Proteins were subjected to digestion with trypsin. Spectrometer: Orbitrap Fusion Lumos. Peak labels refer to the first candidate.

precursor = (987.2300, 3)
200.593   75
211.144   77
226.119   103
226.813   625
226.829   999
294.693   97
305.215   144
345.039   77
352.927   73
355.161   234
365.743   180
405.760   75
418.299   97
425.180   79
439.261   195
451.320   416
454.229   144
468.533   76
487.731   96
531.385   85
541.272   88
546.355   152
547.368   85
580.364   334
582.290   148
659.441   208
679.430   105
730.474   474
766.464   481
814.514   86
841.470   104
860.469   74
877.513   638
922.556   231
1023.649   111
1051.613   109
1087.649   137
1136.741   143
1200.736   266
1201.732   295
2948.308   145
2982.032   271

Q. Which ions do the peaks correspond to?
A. 451.320 -> y1, 580.364 -> y2, 679.430 -> y3, 766.464 -> y4, 922.556 -> y6, 418.299 -> b1, 546.355 -> b2, 659.441 -> b3, 730.474 -> b4, 877.513 -> b5, 1087.649 -> b7, 1200.736 -> b8, 1023.649 -> b7-CH4SO, 1136.741 -> b8-CH4SO, 211.144 -> int. PL, 226.119 -> int. PQ, 355.161 -> int. PQE, 454.229 -> int. PQEV, 582.290 -> int. PQEVQ, 305.215 -> intact tag, 1201.732 -> b8 isotope

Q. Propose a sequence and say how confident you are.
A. [TMTpro]-LQLAM[Oxidation]PLLPQEVQQQGVSVEK[TMTpro] - 99%